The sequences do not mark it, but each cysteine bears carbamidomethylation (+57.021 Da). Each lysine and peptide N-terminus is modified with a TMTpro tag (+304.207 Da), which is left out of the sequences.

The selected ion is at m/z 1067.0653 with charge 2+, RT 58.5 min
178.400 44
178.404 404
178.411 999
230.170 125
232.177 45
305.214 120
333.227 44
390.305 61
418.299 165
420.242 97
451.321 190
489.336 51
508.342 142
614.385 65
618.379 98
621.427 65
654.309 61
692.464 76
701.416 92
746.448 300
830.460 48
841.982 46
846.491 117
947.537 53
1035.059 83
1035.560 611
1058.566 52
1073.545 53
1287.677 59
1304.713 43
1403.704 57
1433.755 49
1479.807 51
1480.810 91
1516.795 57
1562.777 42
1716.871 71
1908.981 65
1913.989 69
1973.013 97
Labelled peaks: 451.32 is y1, 508.34 is y2, 621.43 is y3, 692.46 is y4, 1479.81 is y11, 420.24 is b1, 654.31 is b3, 1035.06 is prec-CH4SO++, 305.21 is whole tag, 1480.81 is y11 13C
Candidate peptides:
1. DM[Oxidation]SPLSETEMALGK (prob. 0.70)
Precursor neutral mass: 2132.116 Da

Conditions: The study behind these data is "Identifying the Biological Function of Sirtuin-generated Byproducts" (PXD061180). Taxonomy: Homo sapiens. Sample conditions: strain: HCT116; material: cell lysate; extract: soluble fraction after 48-58 °C heat gradient; multiplexed treatments: water control, O-acetyl-ADP-ribose, ADP-ribose, nicotinamide, NAD, AMP (1 mM each). The peptides come from proteins digested with trypsin. Precursors were fragmented using HCD; instrument: Orbitrap Fusion Lumos.